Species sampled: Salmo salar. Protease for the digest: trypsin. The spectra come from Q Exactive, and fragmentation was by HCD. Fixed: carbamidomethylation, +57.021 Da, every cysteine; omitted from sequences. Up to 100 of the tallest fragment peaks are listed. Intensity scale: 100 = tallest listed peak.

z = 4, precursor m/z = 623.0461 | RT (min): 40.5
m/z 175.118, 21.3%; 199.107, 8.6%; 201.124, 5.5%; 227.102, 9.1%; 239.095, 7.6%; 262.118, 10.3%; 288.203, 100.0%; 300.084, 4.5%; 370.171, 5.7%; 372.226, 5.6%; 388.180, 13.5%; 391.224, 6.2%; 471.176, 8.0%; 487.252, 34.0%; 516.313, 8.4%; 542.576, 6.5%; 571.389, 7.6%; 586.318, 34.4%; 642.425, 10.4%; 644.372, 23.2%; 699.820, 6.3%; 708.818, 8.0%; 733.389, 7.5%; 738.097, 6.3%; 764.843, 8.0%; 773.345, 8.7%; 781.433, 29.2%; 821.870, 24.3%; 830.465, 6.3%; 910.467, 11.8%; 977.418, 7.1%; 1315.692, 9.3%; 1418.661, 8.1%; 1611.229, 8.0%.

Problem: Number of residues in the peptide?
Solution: Residue count: 21.

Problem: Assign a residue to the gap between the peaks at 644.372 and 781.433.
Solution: The spacing comes out at 137.061. That corresponds to histidine (H), residue mass 137.059.

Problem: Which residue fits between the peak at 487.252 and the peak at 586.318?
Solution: Observed difference: 99.066. Matching residue: valine (V). Residue mass: 99.068.

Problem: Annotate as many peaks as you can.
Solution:
ion	m/z
y1	175.118
y2	288.203
y4	516.313
y5	644.372
y6	781.433
y6^2	391.224
y7	910.467
y11^2	708.818
y12^2	773.345
y13^2	821.870
b4	388.180
b5	487.252
b6	586.318
b7	733.389
y11-H2O^2	699.820
b4-H2O	370.171
internal PE-CO	199.107
internal PE	227.102
internal FN	262.118

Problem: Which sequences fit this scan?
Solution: SGKDVVFNPEEDDFEHQLDLR (confidence 0.99)